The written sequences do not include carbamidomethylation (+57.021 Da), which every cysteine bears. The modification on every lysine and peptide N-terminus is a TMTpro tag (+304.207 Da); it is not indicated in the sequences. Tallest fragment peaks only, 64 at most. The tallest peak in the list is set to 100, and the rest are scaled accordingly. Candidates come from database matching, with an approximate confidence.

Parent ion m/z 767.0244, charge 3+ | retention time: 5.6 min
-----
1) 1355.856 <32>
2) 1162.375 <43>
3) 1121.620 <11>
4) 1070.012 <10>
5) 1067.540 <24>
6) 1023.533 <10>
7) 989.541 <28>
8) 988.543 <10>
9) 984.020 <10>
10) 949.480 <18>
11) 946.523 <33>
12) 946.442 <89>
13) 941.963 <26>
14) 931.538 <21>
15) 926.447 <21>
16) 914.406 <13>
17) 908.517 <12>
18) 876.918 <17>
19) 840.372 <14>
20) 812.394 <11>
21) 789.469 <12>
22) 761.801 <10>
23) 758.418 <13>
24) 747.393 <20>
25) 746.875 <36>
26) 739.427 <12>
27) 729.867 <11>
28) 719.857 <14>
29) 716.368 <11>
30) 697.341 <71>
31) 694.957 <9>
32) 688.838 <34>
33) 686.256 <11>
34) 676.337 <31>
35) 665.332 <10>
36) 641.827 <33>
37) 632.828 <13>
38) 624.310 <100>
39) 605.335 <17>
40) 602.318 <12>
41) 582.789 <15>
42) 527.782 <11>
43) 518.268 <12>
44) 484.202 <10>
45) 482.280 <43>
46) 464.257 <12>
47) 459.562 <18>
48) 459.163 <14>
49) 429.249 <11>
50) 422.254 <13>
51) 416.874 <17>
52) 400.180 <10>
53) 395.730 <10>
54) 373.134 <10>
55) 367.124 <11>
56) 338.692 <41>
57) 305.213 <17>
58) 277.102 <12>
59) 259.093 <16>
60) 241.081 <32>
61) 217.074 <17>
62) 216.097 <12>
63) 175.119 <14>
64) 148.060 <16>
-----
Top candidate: YHALCSQTQVMEVGNEE (secure, 99%)
Elemental formula: C90[13C]7H152N24[15N]2O34S2; Theoretical neutral mass: 2298.0581 Da; Matched intensity: 42%; Bonds covered: 11 of 16; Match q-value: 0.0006; Protein match: Lysophosphatidic acid phosphatase type 6 (ACP6, Q9NPH0); Location: 412-428; Protein's organism: Homo sapiens; Residues the ladder does not order: Y1-H2, L4-C5, S6-Q7, T8-Q9, G14-N15
Fragment ions:
ion	m/z
b8-H2O++	624.31
b14-NH3++	946.44
b9++	697.34
b3++	338.69
b10++	746.88
b9-NH3++	688.84
b13++	926.45
b5	949.48
tag ion	305.21
b12++	876.92
b2	605.34
y2-H2O	259.09
y1	148.06
b7++	582.79
y2	277.10
internal-SQ	216.10
b11++	812.39
internal-EVGN	400.18
y3-H2O	373.13

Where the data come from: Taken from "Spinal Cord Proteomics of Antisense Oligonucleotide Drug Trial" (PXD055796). The sample was sourced from Homo sapiens. Recorded for this sample: run type: fraction series; material: spinal cord tissue; extract: high-pH reversed-phase peptide fraction; fraction: 55. Digestion was done with trypsin. Instrument and fragmentation method: Orbitrap Astral, HCD.